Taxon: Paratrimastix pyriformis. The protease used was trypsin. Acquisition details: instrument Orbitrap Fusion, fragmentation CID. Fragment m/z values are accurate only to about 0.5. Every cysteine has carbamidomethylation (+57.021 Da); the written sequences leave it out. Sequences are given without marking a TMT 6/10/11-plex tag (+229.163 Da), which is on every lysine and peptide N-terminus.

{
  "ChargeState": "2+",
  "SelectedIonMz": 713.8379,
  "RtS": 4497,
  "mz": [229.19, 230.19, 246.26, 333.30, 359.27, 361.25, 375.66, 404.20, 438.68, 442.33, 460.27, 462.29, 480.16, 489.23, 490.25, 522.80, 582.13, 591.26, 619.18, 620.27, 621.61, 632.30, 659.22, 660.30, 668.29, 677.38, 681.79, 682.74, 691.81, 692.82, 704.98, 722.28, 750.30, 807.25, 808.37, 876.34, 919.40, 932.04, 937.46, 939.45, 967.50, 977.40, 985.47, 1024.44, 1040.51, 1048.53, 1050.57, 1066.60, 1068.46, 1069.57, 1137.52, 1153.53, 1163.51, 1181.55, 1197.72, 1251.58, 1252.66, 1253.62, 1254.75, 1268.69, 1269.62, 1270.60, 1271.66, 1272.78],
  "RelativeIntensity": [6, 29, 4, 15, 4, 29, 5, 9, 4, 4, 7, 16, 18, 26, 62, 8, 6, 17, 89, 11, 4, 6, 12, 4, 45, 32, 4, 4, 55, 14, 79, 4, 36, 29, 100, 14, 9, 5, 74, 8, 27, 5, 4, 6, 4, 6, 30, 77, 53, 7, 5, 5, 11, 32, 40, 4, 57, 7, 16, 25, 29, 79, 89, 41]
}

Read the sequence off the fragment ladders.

With a charge of 2+, the precursor at m/z 713.8379 amounts to 1425.661 Da as a neutral molecule.

We read the y series from the C-terminus, starting from water plus a proton (19.018):
y2 246.26: +227.24 = maybe A + R, or L/I + N, or Q + V; order not shown
y3 359.27: +113.01 = L/I
y4 460.27: +101.00 = T
y6 677.38: +217.11 = maybe C(+57.02) + G; order not shown
y7 808.37: +130.99 = M
y8 937.46: +129.09 = E
y9 1066.60: +129.14 = E
From the final y ion to the full peptide (MH+): 360.07 = M with the terminal +229.16

b ladder, read from the N-terminal end, beginning with a proton (1.007):
b1 361.25: +360.24 = M with the terminal +229.16
b2 490.25: +129.00 = E
b3 619.18: +128.93 = E
b4 750.30: +131.12 = M
b5 807.25: +56.95 = G
b6 967.50: +160.25 = C(+57.02)
b7 1068.46: +100.96 = T
b8 1181.55: +113.09 = L/I
b9 1252.66: +71.11 = A
From: last b ion; to: whole peptide (MH+ - H2O); difference: 156.00 = R

Calculated mass 1425.662 Da; matched peptide MEEMGCTIAR. The ladders do not distinguish L from I.

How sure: 99%
Ions assigned: 246.26 y2 | 359.27 y3 | 460.27 y4 | 677.38 y6 | 808.37 y7 | 937.46 y8 | 1066.60 y9 | 361.25 b1 | 490.25 b2 | 619.18 b3 | 750.30 b4 | 807.25 b5 | 967.50 b6 | 1068.46 b7 | 1181.55 b8 | 1252.66 b9 | 229.19 y2-17 | 442.33 y4-18 | 919.40 y8-18 | 1048.53 y9-18 | 1163.51 b8-18 | 333.30 a1 | 462.29 a2 | 591.26 a3 | 722.28 a4 | 939.45 a6 | 1040.51 a7 | 1153.53 a8 | 704.98 parent-18^2 | 1069.57 b7 iso1 | 1253.62 b9 iso1